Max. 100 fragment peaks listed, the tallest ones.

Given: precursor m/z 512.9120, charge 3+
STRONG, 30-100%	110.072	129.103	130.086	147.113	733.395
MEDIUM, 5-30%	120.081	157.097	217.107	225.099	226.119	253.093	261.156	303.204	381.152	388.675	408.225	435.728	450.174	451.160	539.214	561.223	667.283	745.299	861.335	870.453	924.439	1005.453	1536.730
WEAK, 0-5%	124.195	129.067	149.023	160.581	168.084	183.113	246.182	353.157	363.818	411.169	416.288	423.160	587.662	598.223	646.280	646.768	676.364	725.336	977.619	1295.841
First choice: GADHSAQHGMELGVK
ID confidence: 99%
Close rivals: none in contention
PTMs: none | Molecular formula: C63H101N21O22S | Precursor mass error: -0.6 ppm | Cleavages seen: 10 of 14 | Observed mass: 1535.714 Da
Identified fragments:
ion	m/z
imm. H	110.072
y1-H2O	129.103
y1-NH3	130.086
y7	733.395
y1	147.113
b7	667.283
b11++	561.223
y8	870.453
int(HS)	225.099
precursor	1536.730
int(GV)	157.097
b5-H2O	450.174
b4	381.152
y3	303.204
int(DH)	253.093
y8++	435.728
b6	539.214
y2	246.182
b2	129.067
a4	353.157
y4	416.288
b13++	646.280
y6	676.364

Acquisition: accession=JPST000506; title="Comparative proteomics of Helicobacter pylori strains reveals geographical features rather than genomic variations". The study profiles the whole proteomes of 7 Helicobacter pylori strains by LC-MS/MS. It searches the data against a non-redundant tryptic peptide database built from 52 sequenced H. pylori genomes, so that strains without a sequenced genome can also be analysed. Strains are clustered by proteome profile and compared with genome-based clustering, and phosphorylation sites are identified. Bacterial cell lysates digested with trypsin, with phosphopeptide analysis; LC-MS/MS on Q Exactive and TripleTOF 5600 instruments. The sample: organism: Helicobacter pylori. Cleavage enzyme: trypsin.